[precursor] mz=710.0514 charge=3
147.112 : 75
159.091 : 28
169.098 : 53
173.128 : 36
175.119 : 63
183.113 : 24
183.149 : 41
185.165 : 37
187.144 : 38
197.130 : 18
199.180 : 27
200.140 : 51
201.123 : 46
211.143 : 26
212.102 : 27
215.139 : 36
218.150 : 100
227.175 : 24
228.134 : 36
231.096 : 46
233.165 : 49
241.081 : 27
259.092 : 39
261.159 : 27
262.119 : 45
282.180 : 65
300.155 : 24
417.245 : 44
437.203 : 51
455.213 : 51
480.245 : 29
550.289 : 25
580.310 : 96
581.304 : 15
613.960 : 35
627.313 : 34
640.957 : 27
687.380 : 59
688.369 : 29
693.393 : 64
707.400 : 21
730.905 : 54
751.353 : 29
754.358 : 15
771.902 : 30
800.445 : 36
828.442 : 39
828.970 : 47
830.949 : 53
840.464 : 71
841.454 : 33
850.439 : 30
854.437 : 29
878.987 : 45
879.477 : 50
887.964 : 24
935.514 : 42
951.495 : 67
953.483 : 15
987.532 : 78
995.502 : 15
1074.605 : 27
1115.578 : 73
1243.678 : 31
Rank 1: EELTLEGIKQFFIYIER - 99%
Theoretical neutral mass: 2127.1252 Da
Matched intensity: 30%
Backbone bonds with an ion: 11 of 16
Order taken from the database: T4-E6, G7-I8, I15-E16
Peak labels:
175.119 → y1
417.245 → y3
580.310 → y4
693.393 → y5
840.464 → y6
987.532 → y7
1115.578 → y8
1243.678 → y9
707.400 → y11(2+)
878.987 → y14(2+)
259.092 → b2
241.081 → b2-H2O
455.213 → b4-H2O
754.358 → b7-H2O
231.096 → a2
300.155 → int(LEG)

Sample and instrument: The sample material stems from Nasonia vitripennis. Proteins were cut into peptides with trypsin. Run on Q Exactive HF.